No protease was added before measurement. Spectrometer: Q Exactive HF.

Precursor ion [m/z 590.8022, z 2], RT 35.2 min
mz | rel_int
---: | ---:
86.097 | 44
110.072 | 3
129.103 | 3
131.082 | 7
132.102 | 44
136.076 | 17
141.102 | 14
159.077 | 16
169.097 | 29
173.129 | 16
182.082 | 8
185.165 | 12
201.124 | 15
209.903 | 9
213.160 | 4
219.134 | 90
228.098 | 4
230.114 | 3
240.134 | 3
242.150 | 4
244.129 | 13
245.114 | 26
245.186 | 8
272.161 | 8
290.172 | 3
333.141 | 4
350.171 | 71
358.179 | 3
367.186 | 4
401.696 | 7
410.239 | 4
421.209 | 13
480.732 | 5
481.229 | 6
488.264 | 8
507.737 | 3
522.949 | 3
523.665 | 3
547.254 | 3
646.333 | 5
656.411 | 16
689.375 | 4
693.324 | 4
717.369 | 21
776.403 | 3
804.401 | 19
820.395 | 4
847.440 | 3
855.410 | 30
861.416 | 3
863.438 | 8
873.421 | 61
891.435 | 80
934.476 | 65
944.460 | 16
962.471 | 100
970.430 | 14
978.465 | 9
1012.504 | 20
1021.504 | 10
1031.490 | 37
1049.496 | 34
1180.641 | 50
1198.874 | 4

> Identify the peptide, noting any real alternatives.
{"APYRTQSSASL": "high, 99%"}

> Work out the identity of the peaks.
- b(9), 962.471
- y(2), 219.134
- b(8), 891.435
- a(9), 934.476
- b(8)-18, 873.421
- imm. L/I, 86.097
- y(1), 132.102
- b(10)-18, 1031.490
- b(10), 1049.496
- b(2), 169.097
- b(6), 717.369
- y(9), 1012.504
- b(7), 804.401
- imm. Y, 136.076
- b(9)-18, 944.460
- internal-SA, 159.077
- y(2)-18, 201.124
- a(2), 141.102
- a(10), 1021.504
- b(4), 488.264
- a(8), 863.438
- y(3)-18, 272.161
- internal-SA-28, 131.082
- internal-PYRTQ, 646.333
- internal-SSAS, 333.141
- a(6), 689.375
- a(7), 776.403
- internal-TQ, 230.114
- y(3), 290.172

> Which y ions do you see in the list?
y1, y2, y3 and y9.

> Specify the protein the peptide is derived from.
RNA-binding protein 14 (RBM14, Q96PK6), residues 514 to 524.